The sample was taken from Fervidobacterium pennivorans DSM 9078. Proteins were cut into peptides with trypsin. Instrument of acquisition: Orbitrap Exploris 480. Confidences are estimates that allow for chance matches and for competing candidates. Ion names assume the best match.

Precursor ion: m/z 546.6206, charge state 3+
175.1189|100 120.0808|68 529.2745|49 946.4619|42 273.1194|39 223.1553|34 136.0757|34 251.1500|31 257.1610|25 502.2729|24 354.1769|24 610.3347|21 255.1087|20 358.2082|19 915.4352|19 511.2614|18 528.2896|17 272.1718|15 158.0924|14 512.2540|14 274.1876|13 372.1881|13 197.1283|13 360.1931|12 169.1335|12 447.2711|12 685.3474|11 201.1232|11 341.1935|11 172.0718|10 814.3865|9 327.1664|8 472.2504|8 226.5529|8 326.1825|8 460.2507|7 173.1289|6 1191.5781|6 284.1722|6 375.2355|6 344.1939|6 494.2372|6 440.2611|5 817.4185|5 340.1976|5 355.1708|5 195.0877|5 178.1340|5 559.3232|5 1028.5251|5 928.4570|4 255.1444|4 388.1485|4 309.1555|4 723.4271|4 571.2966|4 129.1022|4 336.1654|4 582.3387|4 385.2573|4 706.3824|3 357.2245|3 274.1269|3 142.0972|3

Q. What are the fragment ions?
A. 284.1722: y2+, 341.1935: y3+, 440.2611: y4+, 571.2966: y5+, 685.3474: y6+, 814.3865: y7+, 915.4352: y8+, 1028.5251: y9+, 1191.5781: y10+, 251.1500: b2+, 447.2711: b4+, 610.3347: b5+, 129.1022: y1-H2O+, 223.1553: a2+, 582.3387: a5+, 360.1931: int. PVY, 136.0757: Imm-Y

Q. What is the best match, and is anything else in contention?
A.
* HIPVYITENMVGHK: 99%

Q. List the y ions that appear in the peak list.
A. y2, y3, y4, y5, y6, y7, y8, y9 and y10.

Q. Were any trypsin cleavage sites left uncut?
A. Count: 0.